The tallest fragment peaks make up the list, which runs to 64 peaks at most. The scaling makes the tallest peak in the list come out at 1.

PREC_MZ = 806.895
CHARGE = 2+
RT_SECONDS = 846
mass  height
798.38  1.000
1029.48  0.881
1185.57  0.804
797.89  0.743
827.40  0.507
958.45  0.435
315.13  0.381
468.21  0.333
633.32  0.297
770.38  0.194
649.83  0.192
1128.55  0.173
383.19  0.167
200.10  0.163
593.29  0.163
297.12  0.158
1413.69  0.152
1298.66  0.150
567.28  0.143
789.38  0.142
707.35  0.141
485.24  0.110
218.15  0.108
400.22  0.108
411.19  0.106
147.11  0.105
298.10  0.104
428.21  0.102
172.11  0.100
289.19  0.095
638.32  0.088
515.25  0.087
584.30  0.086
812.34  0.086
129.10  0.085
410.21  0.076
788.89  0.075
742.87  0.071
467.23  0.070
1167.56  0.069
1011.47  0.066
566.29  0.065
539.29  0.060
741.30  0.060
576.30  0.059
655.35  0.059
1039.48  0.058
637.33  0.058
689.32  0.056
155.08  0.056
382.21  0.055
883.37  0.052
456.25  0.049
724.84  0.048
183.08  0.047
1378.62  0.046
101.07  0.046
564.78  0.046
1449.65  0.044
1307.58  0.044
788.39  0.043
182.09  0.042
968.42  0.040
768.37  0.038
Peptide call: QADIGVAMGHGGTEAAK [secure, 99%]
Calculated mass: 1611.7675 Da
Share of listed intensity explained: 91%
Residues whose order the peaks leave open: G12-E14
Assigned peaks: 101.07 = a1; 129.10 = y1-H2O; 147.11 = y1; 172.11 = a2; 182.09 = b2-H2O; 183.08 = b2-NH3; 200.10 = b2; 218.15 = y2; 289.19 = y3; 297.12 = b3-H2O; 298.10 = b3-NH3; 315.13 = b3; 400.22 = y4-H2O; 410.21 = b4-H2O; 411.19 = b4-NH3; 428.21 = b4; 467.23 = b5-H2O; 468.21 = b5-NH3; 485.24 = b5; 515.25 = y11^2; 564.78 = y12^2; 566.29 = b6-H2O; 567.28 = b6-NH3; 576.30 = y6; 584.30 = b6; 593.29 = y13^2; 633.32 = y7; 637.33 = b7-H2O; 638.32 = b7-NH3; 649.83 = y14^2; 655.35 = b7; 689.32 = b15-H2O^2; 707.35 = y15^2; 724.84 = b16-H2O^2; 742.87 = y16^2; 768.37 = b8-H2O; 770.38 = y8; 797.89 = precursor-H2O^2; 798.38 = precursor-NH3^2; 827.40 = y9; 958.45 = y10; 1011.47 = y11-H2O; 1029.48 = y11; 1128.55 = y12; 1167.56 = y13-H2O; 1185.57 = y13; 1298.66 = y14; 1307.58 = b14-NH3; 1378.62 = b15-NH3; 1413.69 = y15; 1449.65 = b16-NH3

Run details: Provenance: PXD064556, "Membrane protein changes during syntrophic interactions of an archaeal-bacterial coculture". The study's record names Nitratidesulfovibrio vulgaris str. Hildenborough and Methanococcus maripaludis S2. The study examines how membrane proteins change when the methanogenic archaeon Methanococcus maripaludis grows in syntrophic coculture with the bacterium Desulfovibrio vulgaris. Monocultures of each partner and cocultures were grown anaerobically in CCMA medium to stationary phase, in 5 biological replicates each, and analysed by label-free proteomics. Recorded for this sample: material: whole cells; medium: CCMA medium, anaerobic, 37 °C; time: stationary phase. The digest was prepared with trypsin. Acquired on Orbitrap Exploris 480 with HCD.